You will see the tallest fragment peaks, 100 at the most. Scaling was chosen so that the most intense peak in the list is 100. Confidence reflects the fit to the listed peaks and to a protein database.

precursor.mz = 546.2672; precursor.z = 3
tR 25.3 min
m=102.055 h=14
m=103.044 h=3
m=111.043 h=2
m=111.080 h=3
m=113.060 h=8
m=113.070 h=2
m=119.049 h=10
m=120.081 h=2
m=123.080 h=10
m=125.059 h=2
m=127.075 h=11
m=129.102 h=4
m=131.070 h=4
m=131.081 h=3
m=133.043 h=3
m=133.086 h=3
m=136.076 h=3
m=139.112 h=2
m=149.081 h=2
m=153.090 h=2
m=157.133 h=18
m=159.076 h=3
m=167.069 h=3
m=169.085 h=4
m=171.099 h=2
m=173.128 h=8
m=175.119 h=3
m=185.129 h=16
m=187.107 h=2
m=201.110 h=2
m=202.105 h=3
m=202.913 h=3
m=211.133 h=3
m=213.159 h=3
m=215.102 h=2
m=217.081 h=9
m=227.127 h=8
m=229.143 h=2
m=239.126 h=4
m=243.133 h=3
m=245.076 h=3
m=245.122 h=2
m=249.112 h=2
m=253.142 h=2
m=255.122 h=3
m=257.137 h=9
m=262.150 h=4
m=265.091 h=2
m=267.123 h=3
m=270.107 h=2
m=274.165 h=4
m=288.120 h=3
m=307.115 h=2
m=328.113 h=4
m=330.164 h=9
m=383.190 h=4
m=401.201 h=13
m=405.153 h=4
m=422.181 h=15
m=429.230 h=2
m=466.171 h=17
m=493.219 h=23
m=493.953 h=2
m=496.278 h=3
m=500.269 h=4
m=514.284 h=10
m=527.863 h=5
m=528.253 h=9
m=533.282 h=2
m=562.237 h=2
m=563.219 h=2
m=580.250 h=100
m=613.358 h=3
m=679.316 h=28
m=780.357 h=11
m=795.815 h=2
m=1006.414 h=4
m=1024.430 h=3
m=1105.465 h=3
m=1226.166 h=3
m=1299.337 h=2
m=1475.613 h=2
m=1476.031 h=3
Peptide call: IASELVN[+0.9840]ETVSAC[+57.0215]SR
Conf.: secure
Elemental formula: C66H113N19O27S
Share of listed intensity explained: 63%
Cleavages seen: 11 of 14
Precursor neutral mass: 1635.780 Da
Order taken from the database: I1-A2, S3-E4, N7-E8
Fragment annotation: 580.250 y5 | 679.316 y6 | 493.219 y4 | 157.133 a2 | 185.129 b2 | 422.181 y3 | 102.055 E immonium | 401.201 b4 | 780.357 y7 | 514.284 b5 | 217.081 int. SE | 330.164 int. SEL | 383.190 b4-H2O | 262.150 y2 | 405.153 y3-NH3 | 1006.414 y9-H2O | 133.043 C(cam) immonium | 175.119 y1 | 159.076 int. AS | 245.076 int. N[+0.9840]E | 288.120 int. ASE | 1024.430 y9 | 131.081 int. AS-CO | 613.358 b6 | 496.278 b5-H2O | 243.133 int. EL | 213.159 int. LV | 270.107 int. ASE-H2O | 562.237 y5-H2O | 429.230 int. SELV | 187.107 int. VS | 245.122 y2-NH3 | 215.102 int. VN[+0.9840] | 563.219 y5-NH3

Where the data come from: Taxon: Homo sapiens. Sample details: material: ejaculated spermatozoa. The protease used was trypsin. Fragmentation method: HCD.